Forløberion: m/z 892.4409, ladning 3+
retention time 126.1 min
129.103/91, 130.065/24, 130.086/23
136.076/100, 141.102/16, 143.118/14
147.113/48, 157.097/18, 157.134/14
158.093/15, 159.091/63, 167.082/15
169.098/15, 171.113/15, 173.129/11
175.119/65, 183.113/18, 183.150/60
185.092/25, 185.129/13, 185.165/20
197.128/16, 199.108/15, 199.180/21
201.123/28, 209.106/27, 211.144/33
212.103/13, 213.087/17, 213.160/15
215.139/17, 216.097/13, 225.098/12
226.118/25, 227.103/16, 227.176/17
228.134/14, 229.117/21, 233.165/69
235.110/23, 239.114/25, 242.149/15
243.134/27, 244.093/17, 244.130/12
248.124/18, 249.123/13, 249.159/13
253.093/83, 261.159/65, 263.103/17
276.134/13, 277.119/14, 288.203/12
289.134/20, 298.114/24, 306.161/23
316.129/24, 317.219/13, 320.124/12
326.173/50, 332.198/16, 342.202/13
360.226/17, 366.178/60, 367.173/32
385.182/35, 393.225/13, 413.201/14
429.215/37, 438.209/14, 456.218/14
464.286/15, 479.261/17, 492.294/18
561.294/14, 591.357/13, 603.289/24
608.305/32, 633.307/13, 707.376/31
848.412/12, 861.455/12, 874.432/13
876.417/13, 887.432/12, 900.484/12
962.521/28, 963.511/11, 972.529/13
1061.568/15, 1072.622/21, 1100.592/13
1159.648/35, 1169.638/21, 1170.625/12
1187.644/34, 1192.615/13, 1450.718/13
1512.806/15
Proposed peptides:
1) FLALLREEGASPLDFENGLFAHTQ	0.90
Modified residues: none | Calculated mass: 2674.3391 Da | Precursor mass error: -14.3 ppm | Cleavages seen: 10 of 23 | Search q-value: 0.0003 | Species: Felis catus
Fragment annotation: 233.165 [a2] | 248.124 [y2] | 261.159 [b2] | 332.198 [b3] | 367.173 [y3-H2O] | 385.182 [y3] | 438.209 [y4-H2O] | 456.218 [y4] | 603.289 [y5] | 887.432 [y8] | 1100.592 [b10] | 1159.648 [a11] | 1169.638 [b11-H2O] | 1170.625 [b11-NH3] | 1187.644 [b11] | 1512.806 [b14]

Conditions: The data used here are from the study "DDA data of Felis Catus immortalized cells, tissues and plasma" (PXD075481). Sample species: Felis catus. Resource study building a PeptideAtlas of the domestic cat proteome from immortalized feline cell lines, several tissues and serum using DDA proteomics. Tissues come from a single healthy cat, acquired as technical replicate runs; the aim is identification coverage, not comparison between groups. Recorded for this sample: material: brain tissue; health: healthy. Digest: trypsin. The instrument in this experiment was Q Exactive HF; ions were fragmented by HCD.